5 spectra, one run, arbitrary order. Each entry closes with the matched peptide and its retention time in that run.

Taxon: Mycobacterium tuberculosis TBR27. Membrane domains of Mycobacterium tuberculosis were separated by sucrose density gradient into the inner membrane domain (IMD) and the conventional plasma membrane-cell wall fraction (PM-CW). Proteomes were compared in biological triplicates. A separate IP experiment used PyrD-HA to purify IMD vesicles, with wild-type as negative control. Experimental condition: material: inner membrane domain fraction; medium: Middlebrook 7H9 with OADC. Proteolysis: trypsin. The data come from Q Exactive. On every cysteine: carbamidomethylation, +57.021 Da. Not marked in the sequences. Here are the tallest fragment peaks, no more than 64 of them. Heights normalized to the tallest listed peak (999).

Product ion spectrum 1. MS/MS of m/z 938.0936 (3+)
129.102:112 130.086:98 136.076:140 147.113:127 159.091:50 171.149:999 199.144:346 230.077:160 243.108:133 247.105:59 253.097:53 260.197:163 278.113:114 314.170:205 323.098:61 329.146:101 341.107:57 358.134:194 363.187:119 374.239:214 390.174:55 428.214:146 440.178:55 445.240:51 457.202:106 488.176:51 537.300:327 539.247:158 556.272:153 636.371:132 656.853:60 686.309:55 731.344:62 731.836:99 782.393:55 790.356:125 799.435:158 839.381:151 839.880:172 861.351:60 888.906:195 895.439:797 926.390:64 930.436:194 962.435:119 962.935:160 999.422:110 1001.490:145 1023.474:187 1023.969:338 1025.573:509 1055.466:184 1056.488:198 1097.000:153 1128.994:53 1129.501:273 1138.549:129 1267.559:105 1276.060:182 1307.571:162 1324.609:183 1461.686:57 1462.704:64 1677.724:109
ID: VVDNQFWM[Oxidation]VSEHGEHSDYVYNIK
Chance of being right: 0.99
Labelled peaks:
129.102 y1-H2O
130.086 y1-NH3
136.076 imm Y
147.113 y1
159.091 imm W
171.149 a2
199.144 b2
230.077 internal-DN
243.108 internal-NQ
260.197 y2
278.113 internal-YN
314.170 b3
329.146 internal-VDN
358.134 internal-DNQ
374.239 y3
390.174 internal-NQF
428.214 b4
457.202 internal-VDNQ
537.300 y4
539.247 b5-NH3
556.272 b5
636.371 y5
686.309 b6-NH3
731.344 y12(2+)
731.836 y12(2+)+i
782.393 y6-NH3
799.435 y6
839.381 y14(2+)
839.880 y14(2+)+i
888.906 y15(2+)
930.436 y16-CH4SO(2+)
962.435 y16(2+)
962.935 y16(2+)+i
1001.490 y8
1023.474 y17-CH4SO(2+)
1023.969 y17-CH4SO(2+)+i
1055.466 y17(2+)
1097.000 y18-CH4SO(2+)
1128.994 y18(2+)
1129.501 b19-H2O(2+)
1138.549 y9
1307.571 y21(2+)
1324.609 y11
1461.686 y12
1462.704 y12+i
1677.724 y14
Retention time: 55.0 min

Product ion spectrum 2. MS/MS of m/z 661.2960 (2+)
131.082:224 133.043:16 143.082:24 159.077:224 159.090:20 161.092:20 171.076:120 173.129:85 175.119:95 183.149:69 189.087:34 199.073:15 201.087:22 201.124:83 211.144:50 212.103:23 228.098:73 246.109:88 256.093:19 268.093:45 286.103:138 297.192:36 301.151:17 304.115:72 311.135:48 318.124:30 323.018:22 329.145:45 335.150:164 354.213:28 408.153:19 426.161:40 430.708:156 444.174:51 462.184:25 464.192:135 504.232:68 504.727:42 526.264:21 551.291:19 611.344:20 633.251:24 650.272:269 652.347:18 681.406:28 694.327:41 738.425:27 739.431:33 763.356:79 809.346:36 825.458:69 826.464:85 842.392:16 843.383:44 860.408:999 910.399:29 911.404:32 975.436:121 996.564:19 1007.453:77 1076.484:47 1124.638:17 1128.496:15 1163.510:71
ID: SASTDPLWECR
Chance of being right: 0.99
Labelled peaks:
131.082 a2
133.043 imm C(cam)
159.077 b2
159.090 imm W
161.092 internal-ST-CO
171.076 internal-ST-H2O
175.119 y1
183.149 internal-PL-CO
189.087 internal-ST
211.144 internal-PL
228.098 b3-H2O
246.109 b3
286.103 internal-STD-H2O
304.115 internal-STD
318.124 y2-NH3
329.145 b4-H2O
335.150 y2
430.708 y6(2+)
444.174 b5-H2O
462.184 b5
464.192 y3
526.264 internal-PLWE
633.251 y4-NH3
650.272 y4
763.356 y5
842.392 y6-H2O
843.383 y6-NH3
860.408 y6
975.436 y7
1076.484 y8
1163.510 y9
Retention time: 45.2 min

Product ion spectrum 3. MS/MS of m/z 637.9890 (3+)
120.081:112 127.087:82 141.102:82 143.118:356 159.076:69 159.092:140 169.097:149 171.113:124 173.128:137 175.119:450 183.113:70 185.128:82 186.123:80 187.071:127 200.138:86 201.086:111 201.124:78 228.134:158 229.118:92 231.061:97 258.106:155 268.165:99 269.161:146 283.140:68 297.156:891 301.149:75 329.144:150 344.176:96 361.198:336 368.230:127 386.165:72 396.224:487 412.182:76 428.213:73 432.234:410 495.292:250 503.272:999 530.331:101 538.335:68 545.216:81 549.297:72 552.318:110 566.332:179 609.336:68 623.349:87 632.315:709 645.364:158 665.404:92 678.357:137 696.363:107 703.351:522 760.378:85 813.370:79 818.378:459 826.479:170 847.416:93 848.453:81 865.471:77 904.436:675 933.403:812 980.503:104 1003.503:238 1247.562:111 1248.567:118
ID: GLPAQVVGGSIDDAEAAWR
Chance of being right: 0.99
Labelled peaks:
141.102 internal-PA-CO
143.118 a2
159.092 imm W
169.097 internal-PA
171.113 b2
173.128 internal-SI-CO
175.119 y1
183.113 internal-SI-H2O
200.138 internal-QV-CO
201.086 internal-AE
201.124 internal-SI
228.134 internal-QV
229.118 internal-ID
231.061 internal-DD
268.165 b3
297.156 internal-PAQ
301.149 internal-VGGS
361.198 y2
396.224 internal-PAQV
432.234 y3
495.292 internal-PAQVV
503.272 y4
538.335 a6
549.297 b6-NH3
552.318 internal-PAQVVG
566.332 b6
632.315 y5
703.351 y6
818.378 y7
848.453 b10-H2O
933.403 y8
1247.562 y12
1248.567 y12+i
Probable second peptide in the scan: ADAAVAAGADVVGSDDLIER, charge 3, m/z 638.98; its peaks: b2 187.071, b3 258.106, b4 329.144, b5 428.213, y4 530.331, y5 645.364, y6 760.378, b10 813.370, y7 847.416, y8 904.436, y9 1003.503
Retention time: 67.4 min

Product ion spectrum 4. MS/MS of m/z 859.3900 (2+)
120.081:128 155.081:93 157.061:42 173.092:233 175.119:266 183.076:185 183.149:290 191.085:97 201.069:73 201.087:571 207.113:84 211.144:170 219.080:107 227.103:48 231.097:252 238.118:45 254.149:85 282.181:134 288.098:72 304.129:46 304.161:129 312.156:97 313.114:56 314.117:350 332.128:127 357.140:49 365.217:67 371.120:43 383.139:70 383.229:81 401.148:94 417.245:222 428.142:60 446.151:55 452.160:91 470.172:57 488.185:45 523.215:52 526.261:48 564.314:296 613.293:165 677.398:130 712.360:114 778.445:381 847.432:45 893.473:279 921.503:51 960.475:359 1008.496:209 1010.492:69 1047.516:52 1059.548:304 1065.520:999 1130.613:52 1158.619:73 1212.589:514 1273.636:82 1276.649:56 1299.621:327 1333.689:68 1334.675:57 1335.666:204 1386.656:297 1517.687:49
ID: EAMSSFGDDTLFLER
Chance of being right: 0.99
Labelled peaks:
120.081 imm F
173.092 a2
175.119 y1
183.076 b2-H2O
191.085 internal-MS-CO
201.069 internal-MS-H2O
201.087 b2
219.080 internal-MS
304.129 a3
304.161 y2
314.117 b3-H2O
332.128 b3
401.148 b4-H2O
417.245 y3
488.185 b5-H2O
564.314 y4
677.398 y5
778.445 y6
893.473 y7
1008.496 y8
1047.516 y9-H2O
1065.520 y9
1212.589 y10
1299.621 y11
1386.656 y12
1517.687 y13
Probable second peptide in the scan: IGDGTDVVTFVSSYTR, charge 2, m/z 858.92; its peaks: y4 526.261, y5 613.293, y6 712.360, y8 960.475, y9 1059.548, y10 1158.619, y11 1273.636
Retention time: 67.3 min

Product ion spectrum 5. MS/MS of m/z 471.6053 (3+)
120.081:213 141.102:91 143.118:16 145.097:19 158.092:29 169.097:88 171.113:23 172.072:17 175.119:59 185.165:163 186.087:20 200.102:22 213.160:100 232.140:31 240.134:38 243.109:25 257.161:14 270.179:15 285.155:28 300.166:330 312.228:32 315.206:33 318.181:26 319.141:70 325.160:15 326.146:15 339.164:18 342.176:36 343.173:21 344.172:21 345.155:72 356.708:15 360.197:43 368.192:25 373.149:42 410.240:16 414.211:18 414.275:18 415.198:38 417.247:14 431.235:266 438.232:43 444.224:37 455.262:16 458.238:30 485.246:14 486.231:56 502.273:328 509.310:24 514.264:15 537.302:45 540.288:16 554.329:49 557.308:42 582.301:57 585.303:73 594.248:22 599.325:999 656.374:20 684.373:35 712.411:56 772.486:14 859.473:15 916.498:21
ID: LVVANGFLPAAQGR
Chance of being right: 0.99
Labelled peaks:
120.081 imm F
141.102 internal-PA-CO
143.118 internal-VA-CO
158.092 y1-NH3
169.097 internal-PA
171.113 internal-VA
172.072 internal-NG
175.119 y1
185.165 a2
186.087 internal-AN
200.102 internal-AQ
213.160 b2
232.140 y2
240.134 internal-PAA
243.109 internal-ANG
270.179 internal-VVA
285.155 internal-VAN
300.166 y6(2+)
312.228 b3
318.181 internal-GFL
319.141 internal-NGF
342.176 internal-VANG
343.173 y3-NH3
356.708 y7(2+)
360.197 y3
368.192 internal-PAAQ
414.211 y4-NH3
431.235 y4
485.246 y5-NH3
502.273 y5
537.302 b6-NH3
554.329 b6
582.301 y6-NH3
599.325 y6
684.373 b7-NH3
712.411 y7
859.473 y8
916.498 y9
Retention time: 56.5 min